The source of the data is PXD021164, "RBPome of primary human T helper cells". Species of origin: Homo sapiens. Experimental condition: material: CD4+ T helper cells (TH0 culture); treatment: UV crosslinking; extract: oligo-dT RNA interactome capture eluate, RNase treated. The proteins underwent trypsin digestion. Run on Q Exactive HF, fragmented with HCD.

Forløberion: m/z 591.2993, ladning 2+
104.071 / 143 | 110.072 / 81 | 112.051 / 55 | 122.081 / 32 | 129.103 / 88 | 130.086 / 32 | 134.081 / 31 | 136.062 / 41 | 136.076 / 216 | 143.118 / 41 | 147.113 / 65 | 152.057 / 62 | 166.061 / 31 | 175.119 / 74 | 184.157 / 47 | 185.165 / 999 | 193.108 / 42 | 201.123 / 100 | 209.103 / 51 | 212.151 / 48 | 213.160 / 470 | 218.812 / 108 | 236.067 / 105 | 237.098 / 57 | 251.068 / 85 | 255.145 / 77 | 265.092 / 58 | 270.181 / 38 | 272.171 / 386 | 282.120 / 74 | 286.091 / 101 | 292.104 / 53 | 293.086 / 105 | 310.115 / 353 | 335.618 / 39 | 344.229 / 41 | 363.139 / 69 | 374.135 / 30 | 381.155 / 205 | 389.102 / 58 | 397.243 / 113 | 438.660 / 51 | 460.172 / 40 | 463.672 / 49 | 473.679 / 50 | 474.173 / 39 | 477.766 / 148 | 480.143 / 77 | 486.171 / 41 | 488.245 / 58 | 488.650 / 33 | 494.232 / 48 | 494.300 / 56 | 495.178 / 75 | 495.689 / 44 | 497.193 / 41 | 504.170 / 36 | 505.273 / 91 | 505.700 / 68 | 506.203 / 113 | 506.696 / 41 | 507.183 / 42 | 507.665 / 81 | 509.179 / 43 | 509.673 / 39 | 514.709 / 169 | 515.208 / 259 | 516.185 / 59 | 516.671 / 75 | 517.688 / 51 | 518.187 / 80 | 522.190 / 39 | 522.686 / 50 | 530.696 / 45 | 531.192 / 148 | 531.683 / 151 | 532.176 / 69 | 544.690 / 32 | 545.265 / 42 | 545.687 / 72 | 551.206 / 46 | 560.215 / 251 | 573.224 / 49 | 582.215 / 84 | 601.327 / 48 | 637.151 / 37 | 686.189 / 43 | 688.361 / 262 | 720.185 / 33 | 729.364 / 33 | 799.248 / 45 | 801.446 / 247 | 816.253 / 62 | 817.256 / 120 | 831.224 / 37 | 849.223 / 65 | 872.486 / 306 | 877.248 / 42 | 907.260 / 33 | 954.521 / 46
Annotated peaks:
  175.119 y1
  272.171 y2
  488.245 y4
  601.327 y5
  688.361 y6
  801.446 y7
  872.486 y8
  505.273 y9(2+)
  310.115 b2
  381.155 b3
  494.232 b4
  255.145 y2-NH3
  292.104 b2-H2O
  363.139 b3-H2O
  282.120 a2
  110.072 immonium H
Candidate: D[Carbamidomethyl]HAISLSEPR
Confidence in the match: 40%
Could also be: [Carbamidomethyl]-DHAISLSEPR, probability 25%; DH[Carbamidomethyl]AISLSEPR, probability 25%